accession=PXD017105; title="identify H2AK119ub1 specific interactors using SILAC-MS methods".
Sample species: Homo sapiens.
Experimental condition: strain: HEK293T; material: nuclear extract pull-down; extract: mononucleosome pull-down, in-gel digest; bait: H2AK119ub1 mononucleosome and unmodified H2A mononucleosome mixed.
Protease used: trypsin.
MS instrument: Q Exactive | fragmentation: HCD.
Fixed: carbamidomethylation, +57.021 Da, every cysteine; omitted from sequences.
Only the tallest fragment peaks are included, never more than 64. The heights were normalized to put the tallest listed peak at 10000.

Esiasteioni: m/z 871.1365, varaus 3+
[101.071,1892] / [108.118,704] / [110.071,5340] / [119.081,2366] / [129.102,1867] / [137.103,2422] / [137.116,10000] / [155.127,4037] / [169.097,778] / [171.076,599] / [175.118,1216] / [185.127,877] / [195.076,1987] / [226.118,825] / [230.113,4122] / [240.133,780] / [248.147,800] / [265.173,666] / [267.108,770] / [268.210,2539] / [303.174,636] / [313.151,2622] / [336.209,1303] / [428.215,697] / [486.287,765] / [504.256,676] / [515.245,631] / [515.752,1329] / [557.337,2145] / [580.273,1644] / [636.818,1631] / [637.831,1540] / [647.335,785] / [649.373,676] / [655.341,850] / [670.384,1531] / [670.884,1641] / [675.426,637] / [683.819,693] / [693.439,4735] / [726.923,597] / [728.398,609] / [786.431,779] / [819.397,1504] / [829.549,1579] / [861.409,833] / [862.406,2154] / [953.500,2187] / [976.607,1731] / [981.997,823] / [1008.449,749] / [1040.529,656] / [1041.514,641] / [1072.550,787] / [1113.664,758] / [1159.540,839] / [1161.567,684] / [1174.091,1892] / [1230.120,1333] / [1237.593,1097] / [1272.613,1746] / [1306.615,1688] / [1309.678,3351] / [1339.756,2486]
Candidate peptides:
1. K(+8.01)QALAEHEDELPEHFK(+8.01)PSQLIK(+8.01) [firm]
PTMs: a heavy SILAC label on K1, a heavy SILAC label on K16 and a heavy SILAC label on K22
Elemental formula: C98[13C]18H183N25[15N]6O36
Precursor error: +0.3 ppm
Backbone bonds with an ion: 13 of 21
Source protein: Lysine-specific demethylase PHF2 (PHF2, O75151)
Order not shown by the fragments: K1-Q2, L4-E6, E8-D9, P12-E13, P17-L20
Fragment assignments: 155.127 = y(1); 268.210 = y(2); 693.439 = y(6); 829.549 = y(7); 976.607 = y(8); 1113.664 = y(9); 557.337 = y(9) 2+; 1339.756 = y(11); 670.384 = y(11) 2+; 726.923 = y(12) 2+; 981.997 = y(16) 2+; 1174.091 = y(20) 2+; 265.173 = b(2); 336.209 = b(3); 649.373 = b(6); 786.431 = b(7); 515.752 = b(9) 2+; 1159.540 = b(10); 580.273 = b(10) 2+; 1272.613 = b(11); 636.818 = b(11) 2+; 137.116 = y(1)-H2O; 675.426 = y(6)-H2O; 248.147 = b(2)-NH3; 313.151 = internal PSQ; 647.335 = internal PEHFK(+8.01); 101.071 = imm. Q; 110.071 = imm. H; 670.884 = y(11) 2+ 13C